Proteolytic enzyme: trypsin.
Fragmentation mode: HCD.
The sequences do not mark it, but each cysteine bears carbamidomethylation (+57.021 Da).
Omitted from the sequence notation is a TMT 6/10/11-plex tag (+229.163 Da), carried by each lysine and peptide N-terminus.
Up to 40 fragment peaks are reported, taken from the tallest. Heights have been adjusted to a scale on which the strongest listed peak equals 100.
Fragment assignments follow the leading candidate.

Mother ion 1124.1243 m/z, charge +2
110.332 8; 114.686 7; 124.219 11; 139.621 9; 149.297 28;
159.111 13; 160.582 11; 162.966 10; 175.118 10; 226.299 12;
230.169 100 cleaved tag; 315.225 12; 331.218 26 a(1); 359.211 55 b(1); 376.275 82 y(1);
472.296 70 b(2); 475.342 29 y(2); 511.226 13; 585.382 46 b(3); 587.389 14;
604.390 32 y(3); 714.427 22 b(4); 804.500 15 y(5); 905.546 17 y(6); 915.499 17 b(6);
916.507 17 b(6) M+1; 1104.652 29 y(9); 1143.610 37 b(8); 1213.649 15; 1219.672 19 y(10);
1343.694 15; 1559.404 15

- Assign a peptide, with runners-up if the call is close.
  - ELIENSLDAGATSIEVK 0.99

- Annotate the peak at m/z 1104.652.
  m/z 1104.652 = y(9); the last 9 residues (AGATSIEVK), charge 1+.

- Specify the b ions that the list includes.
  b1, b2, b3, b4, b6 and b8.

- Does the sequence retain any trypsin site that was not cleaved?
  Zero.

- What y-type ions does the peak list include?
  y1, y2, y3, y5, y6, y9 and y10.